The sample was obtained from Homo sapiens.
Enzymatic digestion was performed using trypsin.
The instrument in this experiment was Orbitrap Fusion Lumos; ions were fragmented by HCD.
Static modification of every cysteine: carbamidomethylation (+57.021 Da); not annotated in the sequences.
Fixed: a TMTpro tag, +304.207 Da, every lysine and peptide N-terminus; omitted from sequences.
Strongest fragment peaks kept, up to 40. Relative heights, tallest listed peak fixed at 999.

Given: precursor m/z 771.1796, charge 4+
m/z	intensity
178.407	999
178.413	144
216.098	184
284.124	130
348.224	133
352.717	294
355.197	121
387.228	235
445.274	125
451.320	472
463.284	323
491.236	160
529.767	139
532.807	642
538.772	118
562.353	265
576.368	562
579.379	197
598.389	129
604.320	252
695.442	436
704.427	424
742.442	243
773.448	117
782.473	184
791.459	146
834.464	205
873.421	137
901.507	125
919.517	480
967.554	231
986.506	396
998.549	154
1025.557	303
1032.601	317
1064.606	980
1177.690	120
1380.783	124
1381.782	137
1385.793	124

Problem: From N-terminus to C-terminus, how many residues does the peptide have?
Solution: It contains 22 residues.

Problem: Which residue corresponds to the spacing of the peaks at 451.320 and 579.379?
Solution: For a gap of 128.059, the match is glutamine (Q), with residue mass 128.059.

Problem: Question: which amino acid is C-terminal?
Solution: Lysine, symbol K.

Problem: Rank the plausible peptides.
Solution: ASLQSQLPEGVPQHQLPPQYQK 99%

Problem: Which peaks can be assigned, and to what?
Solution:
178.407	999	?
178.413	144	?
216.098	184	internal QS
284.124	130	internal PEG
348.224	133	?
352.717	294	?
355.197	121	?
387.228	235	?
445.274	125	b(2)-H2O
451.320	472	y(1)
463.284	323	b(2)
491.236	160	internal PQHQ
529.767	139	?
532.807	642	y(6)²⁺
538.772	118	?
562.353	265	y(2)-NH3
576.368	562	b(3)
579.379	197	y(2)
598.389	129	?
604.320	252	internal PQHQL
695.442	436	?
704.427	424	b(4)
742.442	243	y(3)
773.448	117	b(5)-H2O
782.473	184	?
791.459	146	b(5)
834.464	205	y(11)²⁺
873.421	137	?
901.507	125	b(6)-H2O
919.517	480	b(6)
967.554	231	y(5)
986.506	396	?
998.549	154	?
1025.557	303	y(15)²⁺
1032.601	317	b(7)
1064.606	980	y(6)
1177.690	120	y(7)
1380.783	124	?
1381.782	137	?
1385.793	124	?

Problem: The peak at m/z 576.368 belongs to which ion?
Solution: m/z 576.368 is labelled b(3), which refers to the first 3 residues (ASL), charge 1+.

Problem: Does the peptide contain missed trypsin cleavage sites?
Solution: The peptide contains none.

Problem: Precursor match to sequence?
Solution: The calculated m/z equals 771.1799; accordingly, the error equals -0.4 ppm.